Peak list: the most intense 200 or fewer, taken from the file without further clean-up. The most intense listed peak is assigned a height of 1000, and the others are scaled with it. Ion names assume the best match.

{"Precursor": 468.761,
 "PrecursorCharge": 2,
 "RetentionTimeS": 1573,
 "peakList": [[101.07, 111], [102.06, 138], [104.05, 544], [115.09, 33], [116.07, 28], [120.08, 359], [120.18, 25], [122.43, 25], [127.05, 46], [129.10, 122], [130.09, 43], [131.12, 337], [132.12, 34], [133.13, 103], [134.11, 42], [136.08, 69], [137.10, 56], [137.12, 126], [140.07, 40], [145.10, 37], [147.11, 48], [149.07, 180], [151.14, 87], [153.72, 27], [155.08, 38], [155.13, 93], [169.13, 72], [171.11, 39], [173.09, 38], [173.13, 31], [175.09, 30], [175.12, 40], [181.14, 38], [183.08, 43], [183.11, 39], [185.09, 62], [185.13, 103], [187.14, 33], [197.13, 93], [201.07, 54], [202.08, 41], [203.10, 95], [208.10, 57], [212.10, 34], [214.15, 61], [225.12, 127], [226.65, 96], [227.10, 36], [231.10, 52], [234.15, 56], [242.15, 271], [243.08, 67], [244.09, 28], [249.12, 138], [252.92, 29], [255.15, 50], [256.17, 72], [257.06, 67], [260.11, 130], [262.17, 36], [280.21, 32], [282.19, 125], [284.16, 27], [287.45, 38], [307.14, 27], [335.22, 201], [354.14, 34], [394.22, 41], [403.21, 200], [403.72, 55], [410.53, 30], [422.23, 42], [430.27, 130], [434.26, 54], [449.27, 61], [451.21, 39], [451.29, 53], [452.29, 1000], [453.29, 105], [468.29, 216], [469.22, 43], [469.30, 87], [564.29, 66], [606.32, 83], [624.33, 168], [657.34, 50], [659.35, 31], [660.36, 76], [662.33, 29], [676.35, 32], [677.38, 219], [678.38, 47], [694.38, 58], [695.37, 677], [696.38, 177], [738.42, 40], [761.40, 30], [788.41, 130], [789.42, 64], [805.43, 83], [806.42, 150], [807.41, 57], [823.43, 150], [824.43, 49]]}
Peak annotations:
185.13,y1
256.17,y2
452.29,y4
226.65,y4 2+
284.16,y5 2+
624.33,y6
695.37,y7
823.43,y8
242.15,b2
606.32,y6-H2O
403.21,y8-H2O 2+
225.12,b2-NH3
214.15,a2
244.09,int(AGD)
101.07,imm(Q)
403.72,y8-H2O 2+ iso1
453.29,y4 iso1
696.38,y7 iso1
824.43,y8 iso1
Interpretation: IQAGDPVAR[Label:13C(6)15N(4)]
Reliability: 0.99
Other contenders: none found
Mods: a heavy SILAC label on R9; Calculated mass: 935.5064 Da; Share of listed intensity explained: 35%; Bonds covered: 7 of 8; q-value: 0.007; Source protein: DNA-directed RNA polymerases I, II, and III subunit RPABC1 (POLR2E, P19388); Location: 173-181; Observed mass: 935.507 Da

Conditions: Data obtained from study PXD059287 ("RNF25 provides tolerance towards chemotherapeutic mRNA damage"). Derived from Homo sapiens. Conditions of this sample: strain: HAP1; material: cells; dose: 5 µM; time: 4 hours; extract: diGly (ubiquitin remnant) peptide enrichment. Digestion of the proteins employed trypsin. Setup: Q Exactive Plus, HCD.